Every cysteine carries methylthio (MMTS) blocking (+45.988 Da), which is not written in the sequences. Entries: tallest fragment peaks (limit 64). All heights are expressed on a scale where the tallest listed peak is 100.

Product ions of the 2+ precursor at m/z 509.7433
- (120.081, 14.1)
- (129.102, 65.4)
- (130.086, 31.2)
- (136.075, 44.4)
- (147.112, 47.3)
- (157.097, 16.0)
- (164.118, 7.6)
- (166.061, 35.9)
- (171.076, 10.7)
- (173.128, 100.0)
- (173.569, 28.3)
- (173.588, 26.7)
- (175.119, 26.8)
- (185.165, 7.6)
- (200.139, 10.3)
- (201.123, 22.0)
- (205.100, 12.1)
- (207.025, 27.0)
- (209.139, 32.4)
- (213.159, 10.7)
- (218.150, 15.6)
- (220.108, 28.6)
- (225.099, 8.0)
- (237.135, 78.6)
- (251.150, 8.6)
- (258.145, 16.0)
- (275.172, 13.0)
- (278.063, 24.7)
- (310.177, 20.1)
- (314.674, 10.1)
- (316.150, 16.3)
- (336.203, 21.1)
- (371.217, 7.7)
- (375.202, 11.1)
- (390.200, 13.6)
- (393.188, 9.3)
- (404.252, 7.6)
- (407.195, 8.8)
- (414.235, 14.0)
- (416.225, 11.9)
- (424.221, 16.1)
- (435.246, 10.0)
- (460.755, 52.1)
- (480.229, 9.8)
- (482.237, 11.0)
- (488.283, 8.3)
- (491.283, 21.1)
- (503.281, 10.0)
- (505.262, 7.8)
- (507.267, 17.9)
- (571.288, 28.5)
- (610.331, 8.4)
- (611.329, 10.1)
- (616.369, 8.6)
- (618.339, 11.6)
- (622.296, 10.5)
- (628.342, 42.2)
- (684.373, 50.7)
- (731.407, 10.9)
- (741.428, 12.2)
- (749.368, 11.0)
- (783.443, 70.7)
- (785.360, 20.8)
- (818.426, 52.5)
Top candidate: CGAIHSSVAK (99%)
Chemical formula: C41H71N13O13S2; Mass error: -1.5 ppm; Matched intensity: 26%; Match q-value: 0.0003; Protein: ATP synthase F(1) complex subunit gamma, mitochondrial (Atp5f1c, Q91VR2); Protein positions: 103-112; Precursor neutral mass: 1017.472 Da; Termini: one end was not made by the enzyme; Order not fixed by the main ion series: S7-V8
Matched peaks:
- (120.081, 14.1) [?]
- (129.102, 65.4) [y1-18]
- (130.086, 31.2) [y1-17]
- (136.075, 44.4) [?]
- (147.112, 47.3) [y1]
- (157.097, 16.0) [?]
- (164.118, 7.6) [?]
- (166.061, 35.9) [?]
- (171.076, 10.7) [?]
- (173.128, 100.0) [?]
- (173.569, 28.3) [?]
- (173.588, 26.7) [?]
- (175.119, 26.8) [?]
- (185.165, 7.6) [?]
- (200.139, 10.3) [y2-18]
- (201.123, 22.0) [y2-17]
- (205.100, 12.1) [?]
- (207.025, 27.0) [b2]
- (209.139, 32.4) [?]
- (213.159, 10.7) [?]
- (218.150, 15.6) [y2]
- (220.108, 28.6) [?]
- (225.099, 8.0) [?]
- (237.135, 78.6) [?]
- (251.150, 8.6) [?]
- (258.145, 16.0) [int(SVA)]
- (275.172, 13.0) [?]
- (278.063, 24.7) [b3]
- (310.177, 20.1) [?]
- (314.674, 10.1) [y6^2+]
- (316.150, 16.3) [?]
- (336.203, 21.1) [?]
- (371.217, 7.7) [y7^2+]
- (375.202, 11.1) [?]
- (390.200, 13.6) [?]
- (393.188, 9.3) [?]
- (404.252, 7.6) [y4]
- (407.195, 8.8) [?]
- (414.235, 14.0) [?]
- (416.225, 11.9) [?]
- (424.221, 16.1) [?]
- (435.246, 10.0) [y9^2+]
- (460.755, 52.1) [?]
- (480.229, 9.8) [?]
- (482.237, 11.0) [?]
- (488.283, 8.3) [?]
- (491.283, 21.1) [y5]
- (503.281, 10.0) [?]
- (505.262, 7.8) [?]
- (507.267, 17.9) [?]
- (571.288, 28.5) [?]
- (610.331, 8.4) [y6-18]
- (611.329, 10.1) [?]
- (616.369, 8.6) [?]
- (618.339, 11.6) [?]
- (622.296, 10.5) [?]
- (628.342, 42.2) [y6]
- (684.373, 50.7) [?]
- (731.407, 10.9) [?]
- (741.428, 12.2) [y7]
- (749.368, 11.0) [?]
- (783.443, 70.7) [?]
- (785.360, 20.8) [?]
- (818.426, 52.5) [?]

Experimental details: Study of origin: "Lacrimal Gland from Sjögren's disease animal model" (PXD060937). Sample: Mus musculus. The protease used was trypsin. Which instrument and fragmentation? Orbitrap Fusion ETD and HCD.